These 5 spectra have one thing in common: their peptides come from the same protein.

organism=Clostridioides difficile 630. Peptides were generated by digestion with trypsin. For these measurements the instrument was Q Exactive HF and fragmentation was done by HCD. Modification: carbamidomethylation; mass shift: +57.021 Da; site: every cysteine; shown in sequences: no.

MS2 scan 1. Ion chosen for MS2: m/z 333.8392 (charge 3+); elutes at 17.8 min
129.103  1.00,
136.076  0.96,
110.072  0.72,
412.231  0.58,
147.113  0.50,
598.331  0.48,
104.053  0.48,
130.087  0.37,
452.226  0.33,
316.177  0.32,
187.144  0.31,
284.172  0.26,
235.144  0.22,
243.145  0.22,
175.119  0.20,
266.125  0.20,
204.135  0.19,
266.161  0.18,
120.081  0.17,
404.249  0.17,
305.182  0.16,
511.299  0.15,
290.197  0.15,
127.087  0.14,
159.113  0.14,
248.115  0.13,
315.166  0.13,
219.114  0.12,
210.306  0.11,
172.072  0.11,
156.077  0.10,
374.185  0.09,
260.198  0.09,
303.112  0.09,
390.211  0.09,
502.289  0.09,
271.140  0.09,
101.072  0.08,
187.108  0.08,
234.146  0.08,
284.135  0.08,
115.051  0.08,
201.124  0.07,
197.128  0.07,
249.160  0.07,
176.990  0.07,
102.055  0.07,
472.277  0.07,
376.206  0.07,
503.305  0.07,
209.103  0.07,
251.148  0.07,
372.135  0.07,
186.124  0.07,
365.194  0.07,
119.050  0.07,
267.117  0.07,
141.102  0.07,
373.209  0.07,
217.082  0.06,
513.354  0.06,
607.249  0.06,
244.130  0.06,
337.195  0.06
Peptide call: MGGGVSVGAHK (99%)
Assignments: 147.113 = y_1, 284.172 = y_2, 412.231 = y_4, 511.299 = y_5, 598.331 = y_6, 303.112 = b_4, 129.103 = y_1-H2O, 130.087 = y_1-NH3, 266.161 = y_2-H2O, 172.072 = internal-GGG, 244.130 = internal-GVS, 266.125 = internal-GAH, 271.140 = internal-GGGV, 315.166 = internal-SVGA, 365.194 = internal-VGAH, 104.053 = immonium M, 110.072 = immonium H

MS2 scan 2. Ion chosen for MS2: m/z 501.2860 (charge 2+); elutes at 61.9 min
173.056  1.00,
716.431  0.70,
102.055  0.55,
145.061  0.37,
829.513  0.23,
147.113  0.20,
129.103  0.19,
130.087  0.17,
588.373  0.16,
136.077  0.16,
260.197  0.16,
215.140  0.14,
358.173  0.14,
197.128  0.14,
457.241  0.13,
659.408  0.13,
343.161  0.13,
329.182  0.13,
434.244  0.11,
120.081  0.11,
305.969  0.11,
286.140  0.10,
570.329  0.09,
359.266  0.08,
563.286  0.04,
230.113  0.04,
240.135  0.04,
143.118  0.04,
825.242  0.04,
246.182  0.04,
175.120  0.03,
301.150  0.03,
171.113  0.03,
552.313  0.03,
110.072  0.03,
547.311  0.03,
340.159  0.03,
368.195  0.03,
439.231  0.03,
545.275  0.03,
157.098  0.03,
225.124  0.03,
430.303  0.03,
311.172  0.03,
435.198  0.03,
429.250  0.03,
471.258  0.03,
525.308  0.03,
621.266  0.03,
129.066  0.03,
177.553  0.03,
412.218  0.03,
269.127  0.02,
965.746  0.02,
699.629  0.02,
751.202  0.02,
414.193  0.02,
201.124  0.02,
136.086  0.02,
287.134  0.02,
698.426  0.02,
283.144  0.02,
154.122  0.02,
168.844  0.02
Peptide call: [Carbamyl]-EIGASAAVLK (90%)
Assignments: 147.113 = y_1, 260.197 = y_2, 359.266 = y_3, 430.303 = y_4, 588.373 = y_6, 659.408 = y_7, 716.431 = y_8, 829.513 = y_9, 173.056 = b_1, 286.140 = b_2, 343.161 = b_3, 129.103 = y_1-H2O, 130.087 = y_1-NH3, 698.426 = y_8-H2O, 145.061 = a_1, 129.066 = internal-GA, 143.118 = internal-IG-CO, 171.113 = internal-IG, 230.113 = internal-ASA, 287.134 = internal-GASA, 301.150 = internal-ASAA, 329.182 = internal-IGAS, 102.055 = immonium E

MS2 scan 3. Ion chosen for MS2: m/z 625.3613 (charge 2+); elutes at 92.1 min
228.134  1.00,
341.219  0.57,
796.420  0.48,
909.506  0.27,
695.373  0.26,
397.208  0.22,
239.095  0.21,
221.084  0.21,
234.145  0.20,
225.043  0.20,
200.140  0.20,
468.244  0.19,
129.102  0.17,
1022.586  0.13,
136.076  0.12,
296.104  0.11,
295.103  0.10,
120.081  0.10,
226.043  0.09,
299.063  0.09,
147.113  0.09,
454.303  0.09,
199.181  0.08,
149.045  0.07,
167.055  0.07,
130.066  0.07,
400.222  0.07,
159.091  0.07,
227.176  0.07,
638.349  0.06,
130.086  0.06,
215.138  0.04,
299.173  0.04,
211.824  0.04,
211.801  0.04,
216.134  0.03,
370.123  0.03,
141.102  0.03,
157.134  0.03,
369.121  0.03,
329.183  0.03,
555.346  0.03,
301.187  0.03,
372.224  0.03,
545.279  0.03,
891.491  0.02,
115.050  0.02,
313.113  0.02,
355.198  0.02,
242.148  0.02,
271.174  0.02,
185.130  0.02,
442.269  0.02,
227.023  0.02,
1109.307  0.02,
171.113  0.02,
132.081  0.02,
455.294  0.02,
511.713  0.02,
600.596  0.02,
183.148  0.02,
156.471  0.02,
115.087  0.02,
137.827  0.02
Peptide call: [Carbamyl]-AILLTGGIAYSK (85%)
Assignments: 147.113 = y_1, 234.145 = y_2, 397.208 = y_3, 468.244 = y_4, 638.349 = y_6, 695.373 = y_7, 796.420 = y_8, 909.506 = y_9, 1022.586 = y_10, 115.050 = b_1, 228.134 = b_2, 341.219 = b_3, 454.303 = b_4, 555.346 = b_5, 129.102 = y_1-H2O, 130.086 = y_1-NH3, 216.134 = y_2-H2O, 891.491 = y_9-H2O, 200.140 = a_2, 157.134 = internal-IA-CO, 171.113 = internal-GI, 185.130 = internal-IA, 199.181 = internal-IL-CO, 215.138 = internal-LT, 227.176 = internal-IL, 242.148 = internal-GIA, 299.173 = internal-GGIA, 329.183 = internal-LTGG, 136.076 = immonium Y

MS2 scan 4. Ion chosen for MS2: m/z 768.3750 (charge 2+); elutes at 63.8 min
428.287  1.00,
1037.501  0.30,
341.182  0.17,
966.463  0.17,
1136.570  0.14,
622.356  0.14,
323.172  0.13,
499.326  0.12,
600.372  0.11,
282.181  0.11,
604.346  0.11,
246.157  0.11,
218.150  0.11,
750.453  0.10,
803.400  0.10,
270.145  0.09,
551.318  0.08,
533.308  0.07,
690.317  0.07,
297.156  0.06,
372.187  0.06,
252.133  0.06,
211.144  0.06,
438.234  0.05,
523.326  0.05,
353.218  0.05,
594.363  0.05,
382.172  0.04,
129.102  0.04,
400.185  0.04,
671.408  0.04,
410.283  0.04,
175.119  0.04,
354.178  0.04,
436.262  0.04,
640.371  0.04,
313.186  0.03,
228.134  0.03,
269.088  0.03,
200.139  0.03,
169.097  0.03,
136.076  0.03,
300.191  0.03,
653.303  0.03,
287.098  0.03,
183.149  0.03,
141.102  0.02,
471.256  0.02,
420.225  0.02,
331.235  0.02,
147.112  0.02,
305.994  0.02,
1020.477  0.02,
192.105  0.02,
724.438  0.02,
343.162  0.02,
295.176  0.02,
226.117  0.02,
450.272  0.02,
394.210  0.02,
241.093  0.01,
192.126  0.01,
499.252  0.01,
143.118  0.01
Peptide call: GN[Deamidated]GGLVAYLNTNDAR (95%)
Assignments: 175.119 = y_1, 246.157 = y_2, 690.317 = y_6, 803.400 = y_7, 966.463 = y_8, 1037.501 = y_9, 1136.570 = y_10, 287.098 = b_4, 400.185 = b_5, 499.252 = b_6, 1020.477 = y_9-NH3, 269.088 = b_4-H2O, 382.172 = b_5-H2O, 372.187 = a_5, 471.256 = a_6, 228.134 = internal-GGL, 343.162 = internal-N[Deamidated]GGL, 136.076 = immonium Y

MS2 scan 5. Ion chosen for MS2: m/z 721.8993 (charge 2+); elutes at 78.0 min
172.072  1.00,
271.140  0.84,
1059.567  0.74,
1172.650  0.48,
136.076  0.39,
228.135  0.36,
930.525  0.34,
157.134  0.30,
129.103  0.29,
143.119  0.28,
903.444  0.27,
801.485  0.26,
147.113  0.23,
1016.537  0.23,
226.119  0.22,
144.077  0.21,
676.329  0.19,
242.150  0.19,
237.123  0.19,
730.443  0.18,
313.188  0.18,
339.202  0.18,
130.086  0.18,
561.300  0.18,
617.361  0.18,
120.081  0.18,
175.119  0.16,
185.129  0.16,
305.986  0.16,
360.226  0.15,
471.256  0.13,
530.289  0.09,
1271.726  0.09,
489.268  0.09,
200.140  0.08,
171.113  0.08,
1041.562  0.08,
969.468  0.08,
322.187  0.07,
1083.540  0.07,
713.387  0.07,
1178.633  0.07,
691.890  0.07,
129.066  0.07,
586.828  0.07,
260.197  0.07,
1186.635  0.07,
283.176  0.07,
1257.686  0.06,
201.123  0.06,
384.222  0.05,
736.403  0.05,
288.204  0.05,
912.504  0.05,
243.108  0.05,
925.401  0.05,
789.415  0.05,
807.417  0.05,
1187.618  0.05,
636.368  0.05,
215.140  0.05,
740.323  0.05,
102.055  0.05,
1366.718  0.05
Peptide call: [Carbamyl]-QVIEEALKEGGVK (90%)
Assignments: 147.113 = y_1, 360.226 = y_4, 489.268 = y_5, 617.361 = y_6, 730.443 = y_7, 801.485 = y_8, 930.525 = y_9, 1059.567 = y_10, 530.289 = y_10(2+), 1172.650 = y_11, 586.828 = y_11(2+), 1271.726 = y_12, 636.368 = y_12(2+), 172.072 = b_1, 271.140 = b_2, 384.222 = b_3, 129.103 = y_1-H2O, 130.086 = y_1-NH3, 471.256 = y_5-H2O, 912.504 = y_9-H2O, 1041.562 = y_10-H2O, 144.077 = a_1, 713.387 = parent-NH3(2+), 157.134 = internal-AL-CO, 185.129 = internal-AL, 102.055 = immonium E

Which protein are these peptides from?
Probable butyrate kinase (buk, Q18CK3).

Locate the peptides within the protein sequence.
QVIEEALKEGGVK (55-67), MGGGVSVGAHK (186-196), GNGGLVAYLNTNDAR (246-260), EIGASAAVLK (287-296), AILLTGGIAYSK (301-312).

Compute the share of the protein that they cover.
Residues covered: 61; residues in the protein: 359; coverage: 17%.